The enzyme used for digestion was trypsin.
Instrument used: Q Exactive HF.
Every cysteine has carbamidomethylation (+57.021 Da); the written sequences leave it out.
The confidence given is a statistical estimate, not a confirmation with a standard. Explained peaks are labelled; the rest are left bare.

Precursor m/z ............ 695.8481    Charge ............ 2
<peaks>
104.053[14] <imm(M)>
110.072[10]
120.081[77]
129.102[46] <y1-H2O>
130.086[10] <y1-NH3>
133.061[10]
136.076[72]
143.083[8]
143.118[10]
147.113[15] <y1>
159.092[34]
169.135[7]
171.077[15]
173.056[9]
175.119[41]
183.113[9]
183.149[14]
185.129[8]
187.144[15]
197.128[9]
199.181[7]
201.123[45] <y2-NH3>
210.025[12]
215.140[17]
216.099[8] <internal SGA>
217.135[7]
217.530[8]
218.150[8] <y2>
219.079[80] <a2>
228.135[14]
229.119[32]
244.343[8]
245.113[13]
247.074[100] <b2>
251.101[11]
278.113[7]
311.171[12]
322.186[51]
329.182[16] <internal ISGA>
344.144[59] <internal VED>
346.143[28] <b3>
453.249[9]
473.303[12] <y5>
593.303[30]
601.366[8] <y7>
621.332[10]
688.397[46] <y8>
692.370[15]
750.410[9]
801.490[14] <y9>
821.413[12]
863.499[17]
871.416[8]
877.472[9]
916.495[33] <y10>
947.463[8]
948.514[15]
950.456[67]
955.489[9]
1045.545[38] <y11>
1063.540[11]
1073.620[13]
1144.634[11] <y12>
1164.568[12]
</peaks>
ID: DMVEDISGALAAAK, 99%
Modified residues: none; Calculated monoisotopic mass: 1389.6810 Da; Intensity explained: 42%; Bond coverage: 9 of 13; Observed mass: 1389.682 Da; Residues the ladder does not order: D1-M2, G8-A9, L10-A12